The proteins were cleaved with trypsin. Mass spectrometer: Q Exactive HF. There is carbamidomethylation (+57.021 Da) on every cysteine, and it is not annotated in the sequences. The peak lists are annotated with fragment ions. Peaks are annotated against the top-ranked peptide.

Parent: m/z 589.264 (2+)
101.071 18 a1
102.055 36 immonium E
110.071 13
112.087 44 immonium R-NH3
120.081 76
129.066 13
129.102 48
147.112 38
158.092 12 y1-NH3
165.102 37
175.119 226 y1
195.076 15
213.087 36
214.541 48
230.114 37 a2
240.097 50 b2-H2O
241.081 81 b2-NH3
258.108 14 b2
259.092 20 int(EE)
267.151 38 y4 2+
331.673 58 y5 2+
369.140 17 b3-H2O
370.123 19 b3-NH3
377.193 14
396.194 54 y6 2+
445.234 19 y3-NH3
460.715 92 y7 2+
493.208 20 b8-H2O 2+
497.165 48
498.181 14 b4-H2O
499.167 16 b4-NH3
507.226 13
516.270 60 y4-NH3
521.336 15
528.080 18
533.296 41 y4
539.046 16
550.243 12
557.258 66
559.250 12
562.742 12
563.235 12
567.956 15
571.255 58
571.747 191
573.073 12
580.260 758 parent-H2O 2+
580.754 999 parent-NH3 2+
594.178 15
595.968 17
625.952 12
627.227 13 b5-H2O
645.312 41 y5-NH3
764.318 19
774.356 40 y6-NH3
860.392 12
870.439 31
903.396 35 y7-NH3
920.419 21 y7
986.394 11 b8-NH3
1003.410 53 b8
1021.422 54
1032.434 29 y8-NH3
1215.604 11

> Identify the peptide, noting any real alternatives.
1. QEEEEAMRR [near certain]

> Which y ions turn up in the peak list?
y1, y4, y5, y6 and y7.

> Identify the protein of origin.
YTH domain-containing family protein 3 (Ythdf3, Q8BYK6), residues 570 to 578.